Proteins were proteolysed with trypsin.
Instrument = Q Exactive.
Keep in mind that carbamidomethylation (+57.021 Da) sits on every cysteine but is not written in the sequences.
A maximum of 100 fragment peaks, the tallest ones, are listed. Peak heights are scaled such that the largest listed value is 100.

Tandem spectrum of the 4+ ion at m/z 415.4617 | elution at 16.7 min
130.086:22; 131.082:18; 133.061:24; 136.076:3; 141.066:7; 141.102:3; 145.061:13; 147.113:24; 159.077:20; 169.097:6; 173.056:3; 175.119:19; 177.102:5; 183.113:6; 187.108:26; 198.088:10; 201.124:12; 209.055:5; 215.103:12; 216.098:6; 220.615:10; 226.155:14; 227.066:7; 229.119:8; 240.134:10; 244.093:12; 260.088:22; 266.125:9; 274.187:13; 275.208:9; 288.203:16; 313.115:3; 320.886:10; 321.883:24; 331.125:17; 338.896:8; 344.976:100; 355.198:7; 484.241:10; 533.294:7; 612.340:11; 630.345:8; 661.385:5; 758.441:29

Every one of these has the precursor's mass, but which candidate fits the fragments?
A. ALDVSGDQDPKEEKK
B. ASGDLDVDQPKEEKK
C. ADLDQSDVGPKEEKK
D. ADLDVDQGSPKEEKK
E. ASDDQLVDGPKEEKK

B
b and y ions matched in the spectrum: 5 for A, 8 for B, 5 for C, 5 for D and 6 for E.

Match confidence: very strong, 99%
Annotated peaks: {"y1": 147.113, "y2": 275.208, "y4": 533.294, "y5": 661.385, "y6": 758.441, "b2": 159.077, "b3": 216.098, "b4": 331.125, "y1-NH3": 130.086, "b2-H2O": 141.066, "b3-H2O": 198.088, "b4-H2O": 313.115, "a2": 131.082, "internal SGD": 260.088, "internal PKE": 355.198, "internal PKEE": 484.241, "internal PKEEK": 612.340}